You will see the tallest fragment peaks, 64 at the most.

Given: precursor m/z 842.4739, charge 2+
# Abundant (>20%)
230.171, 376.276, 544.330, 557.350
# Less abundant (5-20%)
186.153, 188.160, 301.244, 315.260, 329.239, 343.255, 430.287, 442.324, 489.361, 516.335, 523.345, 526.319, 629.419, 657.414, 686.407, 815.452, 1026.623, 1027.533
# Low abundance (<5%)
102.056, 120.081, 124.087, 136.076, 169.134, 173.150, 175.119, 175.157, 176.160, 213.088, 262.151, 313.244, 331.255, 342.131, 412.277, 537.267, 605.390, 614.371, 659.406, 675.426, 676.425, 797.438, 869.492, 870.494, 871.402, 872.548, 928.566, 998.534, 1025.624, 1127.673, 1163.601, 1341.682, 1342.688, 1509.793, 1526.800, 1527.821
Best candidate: [+229.1629]-ISNIPDEYFK[+229.1629] (prob. 99%)
Monoisotopic mass: 1682.9285 Da
Error: +2.8 ppm
Intensity explained: 69%
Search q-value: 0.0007
Measured neutral mass: 1682.933 Da
Residues the ladder does not order: P5-D6
Fragment matches:
102.056  immonium E
120.081  immonium F
136.076  immonium Y
213.088  int. PD
230.171  intact tag
315.260  a1
342.131  int. PDE
343.255  b1
376.276  y1
412.277  b2-H2O
430.287  b2
516.335  a3
523.345  y2
526.319  b3-H2O
544.330  b3
629.419  a4
657.414  b4
686.407  y3
797.438  y4-H2O
815.452  y4
869.492  b6
998.534  b7
1027.533  y6
1341.682  y9
1342.688  y9 isotope
Likely also present: [+229.1629]-VLDTPGPVADLK[+229.1629] [z=2] - b2 442.324, y2 489.361, b3 557.350, y4 675.426, y7 928.566, y8 1025.624

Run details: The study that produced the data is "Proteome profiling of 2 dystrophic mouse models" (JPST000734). This one is from Mus musculus. Experimental condition: strain: C57BL/6 background; material: tibialis anterior muscle; health: mixed: healthy and Duchenne muscular dystrophy models; time: 80 weeks of age; multiplexed genotypes: wild type, mdx, mdx52 (3 mice each); fraction: IEF fraction 41. Proteins were proteolysed with trypsin. How were the spectra acquired? On Q Exactive, using HCD.